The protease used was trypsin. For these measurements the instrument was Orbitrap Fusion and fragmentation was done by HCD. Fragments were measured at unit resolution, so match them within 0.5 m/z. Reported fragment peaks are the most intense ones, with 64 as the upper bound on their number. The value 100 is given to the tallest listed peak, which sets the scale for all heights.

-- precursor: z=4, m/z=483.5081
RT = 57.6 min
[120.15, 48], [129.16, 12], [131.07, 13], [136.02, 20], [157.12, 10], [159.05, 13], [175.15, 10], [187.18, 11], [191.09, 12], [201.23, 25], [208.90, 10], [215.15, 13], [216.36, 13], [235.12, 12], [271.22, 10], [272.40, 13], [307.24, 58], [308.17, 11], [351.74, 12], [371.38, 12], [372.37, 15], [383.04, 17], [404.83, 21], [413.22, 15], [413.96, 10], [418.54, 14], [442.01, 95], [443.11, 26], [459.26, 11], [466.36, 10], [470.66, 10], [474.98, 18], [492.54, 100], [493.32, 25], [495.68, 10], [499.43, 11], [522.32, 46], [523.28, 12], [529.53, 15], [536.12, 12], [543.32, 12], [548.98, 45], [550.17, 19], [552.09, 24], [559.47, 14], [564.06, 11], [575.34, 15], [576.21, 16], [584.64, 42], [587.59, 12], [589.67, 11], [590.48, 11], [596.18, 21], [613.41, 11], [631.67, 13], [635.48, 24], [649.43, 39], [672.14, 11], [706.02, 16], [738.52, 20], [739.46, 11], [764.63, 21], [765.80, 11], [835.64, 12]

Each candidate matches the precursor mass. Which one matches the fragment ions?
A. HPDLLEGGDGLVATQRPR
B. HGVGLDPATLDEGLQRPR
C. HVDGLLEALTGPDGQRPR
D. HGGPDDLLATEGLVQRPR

C, that is, HVDGLLEALTGPDGQRPR.

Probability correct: 99%
Marked peaks: 175.15 -> y1, 272.40 -> y2, 307.24 -> y5 2+, 383.04 -> b7 2+, 418.54 -> b8 2+, 442.01 -> y8 2+, 474.98 -> b9 2+, 492.54 -> y9 2+, 522.32 -> b5, 523.28 -> b5 13C, 548.98 -> y10 2+, 584.64 -> y11 2+, 613.41 -> y5, 635.48 -> b6, 764.63 -> b7, 765.80 -> b7 13C, 835.64 -> b8